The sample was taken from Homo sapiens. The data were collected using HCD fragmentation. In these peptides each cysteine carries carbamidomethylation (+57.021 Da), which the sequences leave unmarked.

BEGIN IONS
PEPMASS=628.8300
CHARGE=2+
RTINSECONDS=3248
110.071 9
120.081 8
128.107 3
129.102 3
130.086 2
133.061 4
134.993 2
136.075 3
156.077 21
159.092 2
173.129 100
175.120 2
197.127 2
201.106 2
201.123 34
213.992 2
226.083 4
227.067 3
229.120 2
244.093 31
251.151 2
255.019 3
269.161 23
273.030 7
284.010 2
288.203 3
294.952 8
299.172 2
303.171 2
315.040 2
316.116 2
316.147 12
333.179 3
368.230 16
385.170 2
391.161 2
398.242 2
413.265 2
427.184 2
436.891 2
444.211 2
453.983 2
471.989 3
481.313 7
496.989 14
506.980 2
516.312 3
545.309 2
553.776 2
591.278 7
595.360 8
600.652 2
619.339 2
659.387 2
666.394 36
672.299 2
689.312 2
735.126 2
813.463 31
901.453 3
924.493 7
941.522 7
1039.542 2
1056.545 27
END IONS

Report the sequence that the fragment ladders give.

The precursor at m/z 628.8300, charge 2+, has a neutral mass of 1255.645 Da.

y ions, from the C-terminus, starting at water plus a proton (19.018):
y1 156.077: +137.059 = H
y2 269.161: +113.084 = L/I
y3 368.230: +99.069 = V
y4 481.313: +113.083 = L/I
y5 595.360: +114.047 = N
y6 666.394: +71.034 = A
y7 813.463: +147.069 = F
y8 941.522: +128.059 = Q
y9 1056.545: +115.023 = D
MH+ - last y ion: 200.11 = a gap that fits L/I + S, or T + V (order open)

b ladder, read from the N-terminal end, beginning with a proton (1.007):
b2 201.123: +200.116 = a gap that fits L/I + S, or T + V (order open)
b3 316.147: +115.024 = D
b4 444.211: +128.064 = Q
b5 591.278: +147.067 = F

That gives [200.116 Da]DQFANLVLH; these steps do not settle the rest. Read L as L or I.

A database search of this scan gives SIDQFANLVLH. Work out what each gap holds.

SI weighs 200.116, for the gap of 200.116.
Its calculated mass is 1255.656 Da, and the precursor gives 1255.645.

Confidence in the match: fairly confident
Marked peaks:
- imm(H), 110.071
- imm(F), 120.081
- y1+, 156.077
- a2+, 173.129
- b2+, 201.123
- ID internal, 229.120
- DQ internal, 244.093
- y2-H2O+, 251.151
- y2+, 269.161
- ANL internal, 299.172
- b3+, 316.147
- y3+, 368.230
- DQF internal, 391.161
- ANLV internal, 398.242
- b4-NH3+, 427.184
- b4+, 444.211
- y4+, 481.313
- b5+, 591.278
- y5+, 595.360
- y6+, 666.394
- y7+, 813.463
- y8-NH3+, 924.493
- y8+, 941.522
- y9+, 1056.545